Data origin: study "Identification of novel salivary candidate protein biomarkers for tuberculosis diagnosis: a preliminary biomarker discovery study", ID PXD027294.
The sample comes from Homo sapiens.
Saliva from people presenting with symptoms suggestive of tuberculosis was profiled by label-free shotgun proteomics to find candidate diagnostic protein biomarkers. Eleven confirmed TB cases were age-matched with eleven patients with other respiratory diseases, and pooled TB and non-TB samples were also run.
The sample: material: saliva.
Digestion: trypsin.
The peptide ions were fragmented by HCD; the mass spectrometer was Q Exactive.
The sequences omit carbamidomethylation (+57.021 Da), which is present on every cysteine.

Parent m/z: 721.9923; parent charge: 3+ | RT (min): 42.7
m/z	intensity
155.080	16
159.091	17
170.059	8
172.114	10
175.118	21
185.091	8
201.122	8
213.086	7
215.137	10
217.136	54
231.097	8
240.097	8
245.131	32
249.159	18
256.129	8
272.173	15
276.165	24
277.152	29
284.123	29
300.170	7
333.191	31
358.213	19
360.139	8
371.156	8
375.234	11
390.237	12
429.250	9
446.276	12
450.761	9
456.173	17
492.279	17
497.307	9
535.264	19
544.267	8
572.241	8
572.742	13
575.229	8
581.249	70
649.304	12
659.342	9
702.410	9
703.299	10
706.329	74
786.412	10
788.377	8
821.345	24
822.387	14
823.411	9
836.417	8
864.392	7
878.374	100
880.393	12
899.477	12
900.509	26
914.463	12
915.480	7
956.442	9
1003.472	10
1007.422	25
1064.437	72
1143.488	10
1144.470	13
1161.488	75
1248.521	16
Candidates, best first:
  MLLATEEQSPGEGDGNCVTR (0.99)
Mods: only the fixed ones; Calculated monoisotopic mass: 2162.9572 Da; Precursor error: -1.0 ppm; Intensity explained: 69%; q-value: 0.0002; From protein: Ceruloplasmin (CP, P00450); Position in protein: 158-177; Protein's organism: Homo sapiens; Measured neutral mass: 2162.955 Da
Peak assignments:
y1 175.118
y2 276.165
y3 375.234
y4 535.264
y5 649.304
y6 706.329
y7 821.345
y8 878.374
y9 1007.422
y10 1064.437
y11 1161.488
y11++ 581.249
y12 1248.521
b2 245.131
b3 358.213
b4 429.250
b6 659.342
b7 788.377
b9 1003.472
y11-H2O 1143.488
y11-NH3 1144.470
y11-H2O++ 572.241
y11-NH3++ 572.742
a2 217.136
int. PG 155.080
int. SP 185.091
int. VT 201.122
int. TE-H2O 213.086
int. TE 231.097
int. PGE 284.123
int. TEE 360.139
int. SPGE 371.156
int. PGEGD 456.173